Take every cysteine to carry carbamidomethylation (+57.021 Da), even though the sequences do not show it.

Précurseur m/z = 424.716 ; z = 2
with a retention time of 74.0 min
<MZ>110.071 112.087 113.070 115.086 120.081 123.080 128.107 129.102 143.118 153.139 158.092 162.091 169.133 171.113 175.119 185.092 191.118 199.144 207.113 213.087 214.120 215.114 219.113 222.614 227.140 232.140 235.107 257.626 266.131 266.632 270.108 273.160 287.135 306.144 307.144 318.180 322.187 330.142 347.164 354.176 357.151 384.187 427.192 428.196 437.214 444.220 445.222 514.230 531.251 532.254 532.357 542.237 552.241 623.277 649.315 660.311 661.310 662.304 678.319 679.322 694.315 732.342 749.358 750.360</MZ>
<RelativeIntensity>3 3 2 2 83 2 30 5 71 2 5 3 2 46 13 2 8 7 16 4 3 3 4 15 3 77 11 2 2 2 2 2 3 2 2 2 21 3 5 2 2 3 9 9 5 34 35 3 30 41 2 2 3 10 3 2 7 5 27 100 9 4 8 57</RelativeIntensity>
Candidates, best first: {"VAFSPDGR": "confident"}
Modifications: none
Elemental formula: C37H57N11O12
Calculated mass: 847.4188 Da
Explained intensity: 55%
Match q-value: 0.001
Species: Mus musculus
Peak identities: y1 at 175.119; y2 at 232.140; y3 at 347.164; y4 at 444.220; y4²⁺ at 222.614; y5 at 531.251; y5²⁺ at 266.131; y6 at 678.319; y7 at 749.358; b2 at 171.113; b3 at 318.180; y1-NH3 at 158.092; y2-NH3 at 215.114; y3-NH3 at 330.142; y4-NH3 at 427.192; y5-NH3 at 514.230; y6-H2O at 660.311; a2 at 143.118; SP internal at 185.092; AF-CO internal at 191.118; FS-CO internal at 207.113; PD internal at 213.087; AF internal at 219.113; FS internal at 235.107; PDG internal at 270.108; AFS internal at 306.144; Imm-R-NH3 at 112.087; Imm-F at 120.081

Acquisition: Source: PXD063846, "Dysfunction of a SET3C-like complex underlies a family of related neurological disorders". Organism: Mus musculus. Sample conditions: strain: Flp-In T-REx 293; material: cells; genotype: TBLR1 knockout; treatment: bait: wild-type TBLR1-mCherry. The proteins were cleaved with trypsin. These are HCD spectra.